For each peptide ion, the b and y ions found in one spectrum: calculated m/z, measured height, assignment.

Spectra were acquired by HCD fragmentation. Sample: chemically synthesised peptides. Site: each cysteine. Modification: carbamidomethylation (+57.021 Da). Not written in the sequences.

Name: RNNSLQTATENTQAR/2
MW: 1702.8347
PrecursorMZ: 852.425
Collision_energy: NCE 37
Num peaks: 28
175.119 100 y1
246.156 18 y2
271.151 15 b2
374.215 9 y3
407.712 9 b7²⁺
472.226 9 b4
475.262 15 y4
585.310 26 b5
589.305 65 y5
665.821 15 b12²⁺
713.369 44 b6
718.348 6 y6
814.417 26 b7
819.396 21 y7
885.454 44 b8
890.433 38 y8
986.501 29 b9
991.480 41 y9
1115.544 56 b10
1119.539 29 y10
1229.587 18 b11
1232.623 26 y11
1319.655 18 y12
1330.635 9 b12
1433.698 15 y13
1458.693 6 b13
1529.730 15 b14
1547.741 18 y14

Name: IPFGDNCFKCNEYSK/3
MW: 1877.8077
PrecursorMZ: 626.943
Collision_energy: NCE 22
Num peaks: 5
211.144 12 b2
675.284 12 y10²⁺
761.308 32 y12²⁺
834.843 100 y13²⁺
883.369 88 y14²⁺

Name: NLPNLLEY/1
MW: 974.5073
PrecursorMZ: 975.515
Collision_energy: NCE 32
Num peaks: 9
228.134 7 b2
311.124 2 y2
325.187 100 b3
424.208 2 y3
439.230 9 b4
552.314 21 b5
665.398 8 b6
748.388 25 y6
794.441 2 b7

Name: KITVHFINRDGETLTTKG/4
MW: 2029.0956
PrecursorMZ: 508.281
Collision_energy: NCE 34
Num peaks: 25
204.134 100 y2
242.186 13 b2
290.184 40 b5²⁺
305.182 33 y3
363.719 13 b6²⁺
406.230 40 y4
442.302 27 b4
504.604 27 b13³⁺
519.314 13 y5
530.274 80 y14³⁺
542.298 13 b14³⁺
563.297 27 y15³⁺
579.361 40 b5
596.302 20 y11²⁺
596.979 40 y16³⁺
634.674 53 y17³⁺
652.362 13 b17³⁺
652.844 53 y12²⁺
705.878 27 b12²⁺
726.378 80 y13²⁺
756.402 60 b13²⁺
794.908 33 y14²⁺
812.944 13 b14²⁺
844.442 13 y15²⁺
863.468 13 b15²⁺